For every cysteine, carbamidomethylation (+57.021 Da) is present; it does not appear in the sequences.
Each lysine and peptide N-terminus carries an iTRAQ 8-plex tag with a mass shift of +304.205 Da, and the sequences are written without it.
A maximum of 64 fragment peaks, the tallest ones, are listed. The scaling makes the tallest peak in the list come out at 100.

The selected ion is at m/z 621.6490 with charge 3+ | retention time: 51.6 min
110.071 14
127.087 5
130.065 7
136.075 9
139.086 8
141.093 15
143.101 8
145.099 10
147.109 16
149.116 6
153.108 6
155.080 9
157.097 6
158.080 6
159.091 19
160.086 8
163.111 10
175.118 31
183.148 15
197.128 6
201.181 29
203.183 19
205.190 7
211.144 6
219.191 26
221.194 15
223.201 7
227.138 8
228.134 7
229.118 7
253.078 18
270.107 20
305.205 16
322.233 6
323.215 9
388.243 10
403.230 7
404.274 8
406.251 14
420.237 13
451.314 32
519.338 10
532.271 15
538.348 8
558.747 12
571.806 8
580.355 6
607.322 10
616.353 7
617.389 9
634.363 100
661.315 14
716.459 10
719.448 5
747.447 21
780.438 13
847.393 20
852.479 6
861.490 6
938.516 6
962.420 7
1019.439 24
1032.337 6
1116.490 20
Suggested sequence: TLDLPGDWEELDR, 99%
Formula: C75[13C]7H127N20[15N]O28; Theoretical neutral mass: 1861.9365 Da; Precursor mass error: -6.1 ppm; Bond coverage: 10 of 12; Protein's organism: Penaeus vannamei; Measured neutral mass: 1861.925 Da
Labelled peaks:
  175.118 y1
  403.230 y3
  532.271 y4
  661.315 y5
  847.393 y6
  962.420 y7
  1019.439 y8
  1116.490 y9
  558.747 y9++
  519.338 b2
  634.363 b3
  747.447 b4
  616.353 b3-H2O
  270.107 internal-PGD
  159.091 immonium W

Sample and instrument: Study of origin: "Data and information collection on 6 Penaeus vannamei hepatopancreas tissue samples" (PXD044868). The sample analysed here came from Penaeus vannamei. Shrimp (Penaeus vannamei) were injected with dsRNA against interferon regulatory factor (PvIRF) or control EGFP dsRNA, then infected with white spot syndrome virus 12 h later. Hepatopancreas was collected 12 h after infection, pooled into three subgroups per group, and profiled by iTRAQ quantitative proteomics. The protein sample was treated with trypsin for digestion. Which instrument? Q Exactive HF.